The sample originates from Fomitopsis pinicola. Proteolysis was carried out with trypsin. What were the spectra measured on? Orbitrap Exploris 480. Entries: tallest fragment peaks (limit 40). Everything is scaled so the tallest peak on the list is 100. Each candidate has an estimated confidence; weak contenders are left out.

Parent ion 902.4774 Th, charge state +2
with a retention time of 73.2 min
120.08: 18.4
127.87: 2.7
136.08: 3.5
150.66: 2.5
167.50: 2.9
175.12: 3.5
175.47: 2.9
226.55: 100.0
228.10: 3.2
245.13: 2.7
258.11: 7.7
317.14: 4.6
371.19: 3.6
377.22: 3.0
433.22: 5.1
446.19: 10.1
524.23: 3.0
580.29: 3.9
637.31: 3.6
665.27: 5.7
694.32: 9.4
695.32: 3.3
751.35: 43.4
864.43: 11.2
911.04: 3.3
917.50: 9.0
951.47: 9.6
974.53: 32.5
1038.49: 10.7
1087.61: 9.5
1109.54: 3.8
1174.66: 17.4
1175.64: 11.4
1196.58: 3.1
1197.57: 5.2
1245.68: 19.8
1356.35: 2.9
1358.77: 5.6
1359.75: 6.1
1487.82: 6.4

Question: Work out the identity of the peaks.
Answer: 175.12: y1, 377.22: y3, 917.50: y8, 974.53: y9, 1087.61: y10, 1174.66: y11, 1245.68: y12, 1358.77: y13, 1487.82: y14, 317.14: b3, 446.19: b4, 371.19: int(QEL)

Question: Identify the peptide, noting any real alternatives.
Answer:
- STQELASIGGLQELTTR: very strong